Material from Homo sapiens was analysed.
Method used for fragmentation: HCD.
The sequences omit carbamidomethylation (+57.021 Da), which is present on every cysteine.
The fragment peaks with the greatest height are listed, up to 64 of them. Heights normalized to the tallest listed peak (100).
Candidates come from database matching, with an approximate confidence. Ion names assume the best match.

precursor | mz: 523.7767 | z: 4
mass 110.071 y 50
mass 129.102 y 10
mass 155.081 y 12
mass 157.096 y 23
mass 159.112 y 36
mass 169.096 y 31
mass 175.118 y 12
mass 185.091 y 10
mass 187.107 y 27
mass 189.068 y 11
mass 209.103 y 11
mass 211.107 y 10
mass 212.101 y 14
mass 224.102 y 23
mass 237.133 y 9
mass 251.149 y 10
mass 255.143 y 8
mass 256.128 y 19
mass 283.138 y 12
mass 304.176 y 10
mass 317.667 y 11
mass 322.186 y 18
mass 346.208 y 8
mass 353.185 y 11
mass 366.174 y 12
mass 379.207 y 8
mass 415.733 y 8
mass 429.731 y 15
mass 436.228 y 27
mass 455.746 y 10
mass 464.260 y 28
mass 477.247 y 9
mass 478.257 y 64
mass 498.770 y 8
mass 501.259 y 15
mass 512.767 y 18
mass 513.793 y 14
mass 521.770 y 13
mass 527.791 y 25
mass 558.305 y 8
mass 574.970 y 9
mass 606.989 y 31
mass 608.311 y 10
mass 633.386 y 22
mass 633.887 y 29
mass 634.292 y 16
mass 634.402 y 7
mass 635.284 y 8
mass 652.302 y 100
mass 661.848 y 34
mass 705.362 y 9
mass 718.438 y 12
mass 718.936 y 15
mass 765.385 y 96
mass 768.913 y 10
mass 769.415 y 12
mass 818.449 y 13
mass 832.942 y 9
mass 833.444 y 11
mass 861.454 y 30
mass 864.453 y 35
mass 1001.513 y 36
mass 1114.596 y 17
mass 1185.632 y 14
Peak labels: {"y(6)": 652.302, "y(7)": 765.385, "H immonium": 110.071, "a(2)": 159.112, "y(9)": 1001.513, "y(8)": 864.453, "y(12)(2+)": 661.848, "b(2)-H2O": 169.096, "y(18)(3+)": 606.989, "y(17)(2+)": 861.454, "b(2)": 187.107, "y(4)": 436.228, "SP-CO internal": 157.096, "b(3)-H2O": 256.128, "y(2)": 322.186, "y(10)": 1114.596, "y(6)-H2O": 634.292, "y(9)(2+)": 501.259, "PGG internal": 212.101, "y(11)": 1185.632, "y(1)": 175.118, "PG internal": 155.081, "y(14)(2+) 13C": 769.415, "PGGA internal": 283.138, "HA internal": 209.103, "y(16)(2+) 13C": 833.444, "y(14)(2+)": 768.913, "y(2)-H2O": 304.176, "IH internal": 251.149, "SP internal": 185.091, "HV internal": 237.133, "y(16)(2+)": 832.942, "y(3)": 379.207}
Top hit: VSSPGGATIHALHVLESGGFR (99%)
Precursor mass error: -4.0 ppm | Matched intensity: 64% | Protein: Pyrroline-5-carboxylate reductase 1, mitochondrial (PYCR1, P32322) | Position in protein: 231-251